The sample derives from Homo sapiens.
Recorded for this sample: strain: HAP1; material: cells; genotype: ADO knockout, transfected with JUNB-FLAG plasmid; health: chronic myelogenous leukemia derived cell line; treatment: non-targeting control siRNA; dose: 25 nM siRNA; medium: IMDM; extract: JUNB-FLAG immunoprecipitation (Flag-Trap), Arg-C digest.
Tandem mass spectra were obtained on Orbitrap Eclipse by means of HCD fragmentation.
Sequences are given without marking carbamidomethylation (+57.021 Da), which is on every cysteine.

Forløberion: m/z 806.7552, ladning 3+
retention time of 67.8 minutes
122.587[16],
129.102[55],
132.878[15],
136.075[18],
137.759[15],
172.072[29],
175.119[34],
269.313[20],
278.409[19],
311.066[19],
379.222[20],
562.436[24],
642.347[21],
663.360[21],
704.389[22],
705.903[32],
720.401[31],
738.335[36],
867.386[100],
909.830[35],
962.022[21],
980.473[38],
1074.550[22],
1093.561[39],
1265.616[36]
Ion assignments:
175.119 → y1+ +R
738.335 → y6+
867.386 → y7+ +E
980.473 → y8+ +I
1093.561 → y9+ +L
1265.616 → y11+ +GD
1074.550 → y19++
172.072 → b2+ +GN
663.360 → b13++
Best match: GNVKDAVLKDLGDLIEATEFDR (0.90)
Calculated monoisotopic mass: 2417.2438 Da | Mass error: -0.0 ppm | Bond coverage: 8 of 21 | Protein match: TELO2-interacting protein 2 (TTI2, Q6NXR4) | Measured neutral mass: 2417.244 Da | Stretches of unproven order: G1-N2, K4-L11, G12-D13, A17-D21